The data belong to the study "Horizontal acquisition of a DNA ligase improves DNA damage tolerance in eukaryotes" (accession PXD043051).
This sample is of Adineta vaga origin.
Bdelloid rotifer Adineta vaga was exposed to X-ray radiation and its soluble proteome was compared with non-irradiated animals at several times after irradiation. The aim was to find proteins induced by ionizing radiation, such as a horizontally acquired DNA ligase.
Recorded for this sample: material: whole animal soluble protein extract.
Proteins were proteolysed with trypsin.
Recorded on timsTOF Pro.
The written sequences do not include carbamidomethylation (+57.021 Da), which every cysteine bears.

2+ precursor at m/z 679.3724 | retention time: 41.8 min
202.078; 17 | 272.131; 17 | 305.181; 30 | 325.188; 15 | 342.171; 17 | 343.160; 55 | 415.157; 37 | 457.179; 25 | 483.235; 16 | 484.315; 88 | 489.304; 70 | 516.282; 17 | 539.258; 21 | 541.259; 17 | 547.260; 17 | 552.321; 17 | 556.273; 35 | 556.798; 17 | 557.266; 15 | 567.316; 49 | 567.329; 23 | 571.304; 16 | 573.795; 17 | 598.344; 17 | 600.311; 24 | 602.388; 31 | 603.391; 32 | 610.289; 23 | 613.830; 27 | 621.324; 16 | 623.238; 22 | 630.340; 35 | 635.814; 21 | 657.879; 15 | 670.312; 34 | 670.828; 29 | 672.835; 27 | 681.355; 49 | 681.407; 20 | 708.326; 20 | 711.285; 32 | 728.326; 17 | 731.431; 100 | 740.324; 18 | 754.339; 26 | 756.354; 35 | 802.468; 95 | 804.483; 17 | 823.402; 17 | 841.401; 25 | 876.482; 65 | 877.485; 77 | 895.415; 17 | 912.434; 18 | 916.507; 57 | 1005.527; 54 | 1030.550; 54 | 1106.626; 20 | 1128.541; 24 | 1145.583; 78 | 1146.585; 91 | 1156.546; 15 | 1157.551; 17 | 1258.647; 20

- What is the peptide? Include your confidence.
  1. VLDNNAEIALASK (99%)

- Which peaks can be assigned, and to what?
  y3 = 305.18, internal-LDN = 343.16, internal-DNNA = 415.16, y5 = 489.30, b5 = 556.27, y6 = 602.39, b6-NH3 = 610.29, y12-NH3++ = 621.32, y7 = 731.43, b7 = 756.35, y8 = 802.47, y9 = 916.51, y10 = 1030.55, y11 = 1145.58, y11 iso1 = 1146.59

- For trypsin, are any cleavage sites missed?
  Missed cleavages: none.